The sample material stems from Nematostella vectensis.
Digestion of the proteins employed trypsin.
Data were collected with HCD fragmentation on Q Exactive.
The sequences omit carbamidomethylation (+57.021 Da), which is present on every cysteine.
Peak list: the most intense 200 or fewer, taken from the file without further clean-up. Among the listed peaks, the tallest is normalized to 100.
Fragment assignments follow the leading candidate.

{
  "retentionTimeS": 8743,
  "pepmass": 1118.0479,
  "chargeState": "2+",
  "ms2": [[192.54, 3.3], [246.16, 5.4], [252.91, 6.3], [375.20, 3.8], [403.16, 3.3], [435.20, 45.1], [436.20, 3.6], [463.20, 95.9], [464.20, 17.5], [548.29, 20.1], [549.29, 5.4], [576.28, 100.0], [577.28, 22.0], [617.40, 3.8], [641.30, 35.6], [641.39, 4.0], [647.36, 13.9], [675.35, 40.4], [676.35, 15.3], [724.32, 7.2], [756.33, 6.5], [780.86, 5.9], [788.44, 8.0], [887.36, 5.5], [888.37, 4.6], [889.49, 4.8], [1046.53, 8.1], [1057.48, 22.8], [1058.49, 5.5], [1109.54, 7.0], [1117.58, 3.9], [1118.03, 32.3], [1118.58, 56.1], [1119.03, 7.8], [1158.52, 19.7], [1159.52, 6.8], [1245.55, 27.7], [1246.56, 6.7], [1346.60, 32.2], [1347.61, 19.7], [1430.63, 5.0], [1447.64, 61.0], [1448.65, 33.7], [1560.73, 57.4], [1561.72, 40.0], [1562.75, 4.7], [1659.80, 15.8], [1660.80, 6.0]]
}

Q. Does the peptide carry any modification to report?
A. Yes; cyclisation to pyroglutamate on the N-terminus.

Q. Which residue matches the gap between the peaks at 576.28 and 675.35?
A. Observed difference: 99.07. Matching residue: valine (V). Residue mass: 99.07.

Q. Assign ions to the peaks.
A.
y2 246.16
y3 375.20
y5 641.30
y6 756.33
y7 887.36
y9 1057.48
y10 1158.52
y11 1245.55
y12 1346.60
y13 1447.64
y13++ 724.32
y14 1560.73
y14++ 780.86
y15 1659.80
b4 463.20
b5 576.28
b6 675.35
b7 788.44
b8 889.49
y13-NH3 1430.63
a4 435.20
a5 548.29
a6 647.36
a4 isotope 436.20
b4 isotope 464.20
a5 isotope 549.29
b5 isotope 577.28
b6 isotope 676.35
y10 isotope 1159.52
y11 isotope 1246.56
y12 isotope 1347.61
y13 isotope 1448.65
y14 isotope 1561.72
y15 isotope 1660.80

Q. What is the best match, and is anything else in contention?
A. [-17.0265]-QFGFLVLTTSTGIMDHEEAR
Confidence: probable, 90%

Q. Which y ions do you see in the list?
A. y2, y3, y5, y6, y7, y9, y10, y11, y12, y13, y14 and y15.